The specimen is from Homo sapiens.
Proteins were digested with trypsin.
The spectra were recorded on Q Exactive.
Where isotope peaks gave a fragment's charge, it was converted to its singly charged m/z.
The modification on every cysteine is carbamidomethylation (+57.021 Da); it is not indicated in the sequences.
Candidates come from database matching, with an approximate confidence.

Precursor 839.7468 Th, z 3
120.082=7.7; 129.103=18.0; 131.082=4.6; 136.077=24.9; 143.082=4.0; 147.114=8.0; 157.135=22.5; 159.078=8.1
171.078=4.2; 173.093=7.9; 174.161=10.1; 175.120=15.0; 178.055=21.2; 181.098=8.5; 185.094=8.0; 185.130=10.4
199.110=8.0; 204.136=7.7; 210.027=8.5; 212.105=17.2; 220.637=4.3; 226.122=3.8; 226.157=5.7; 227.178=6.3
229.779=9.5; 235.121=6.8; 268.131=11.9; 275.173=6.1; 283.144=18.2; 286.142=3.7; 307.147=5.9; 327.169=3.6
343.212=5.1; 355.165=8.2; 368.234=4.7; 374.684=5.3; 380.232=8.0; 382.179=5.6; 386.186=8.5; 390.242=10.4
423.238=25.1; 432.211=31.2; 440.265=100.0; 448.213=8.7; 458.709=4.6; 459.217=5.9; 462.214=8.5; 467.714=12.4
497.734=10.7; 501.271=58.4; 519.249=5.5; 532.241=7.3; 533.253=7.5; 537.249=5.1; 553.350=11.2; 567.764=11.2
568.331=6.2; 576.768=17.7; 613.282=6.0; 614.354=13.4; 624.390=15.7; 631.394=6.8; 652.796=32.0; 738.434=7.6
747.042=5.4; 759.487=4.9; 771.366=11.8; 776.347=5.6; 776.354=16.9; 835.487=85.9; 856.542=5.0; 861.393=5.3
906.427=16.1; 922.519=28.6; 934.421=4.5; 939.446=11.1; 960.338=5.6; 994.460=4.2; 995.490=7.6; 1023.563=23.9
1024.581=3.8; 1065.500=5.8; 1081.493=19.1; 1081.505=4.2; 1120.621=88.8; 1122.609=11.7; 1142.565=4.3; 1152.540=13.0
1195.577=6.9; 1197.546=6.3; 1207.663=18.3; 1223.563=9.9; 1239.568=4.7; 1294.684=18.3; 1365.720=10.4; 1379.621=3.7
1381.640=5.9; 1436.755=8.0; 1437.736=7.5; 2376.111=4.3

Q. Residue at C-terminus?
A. Arginine, i.e. R.

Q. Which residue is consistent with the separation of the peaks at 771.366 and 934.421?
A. The gap is 163.055, which matches tyrosine (Y), residue mass 163.063.

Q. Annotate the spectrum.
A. 175.120: y1, 343.212: y3, 440.265: y4, 220.637: y4²⁺, 553.350: y5, 624.390: y6, 738.434: y7, 835.487: y8, 922.519: y9, 1023.563: y10, 1120.621: y11, 1207.663: y12, 1294.684: y13, 1365.720: y14, 1436.755: y15, 159.078: b2, 537.249: b6, 771.366: b8, 386.186: b8²⁺, 934.421: b9, 467.714: b9²⁺, 1081.493: b10, 1152.540: b11, 576.768: b11²⁺, 1223.563: b12, 423.238: y4-NH3, 432.211: b5-H2O, 458.709: b9-H2O²⁺, 532.241: b10-H2O²⁺, 567.764: b11-H2O²⁺, 1379.621: b14-H2O, 131.082: a2, 906.427: a9, 1195.577: a12, 143.082: int(AA), 157.135: int(AL-CO), 181.098: int(PT-H2O), 185.094: int(SP), 185.130: int(AL), 199.110: int(PT), 212.105: int(PN), 235.121: int(PH), 268.131: int(SPT-H2O), 283.144: int(PNA), 286.142: int(SPT), 382.179: int(YFA), 459.217: int(HSPH), 120.082: F immonium, 136.077: Y immonium

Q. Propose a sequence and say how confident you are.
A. ASPGHSPHYFAASSPTSPNALPPAR
Confidence: confident

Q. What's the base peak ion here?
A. m/z 440.265 is assigned as y4, that is, the last 4 residues (PPAR), charge 1+.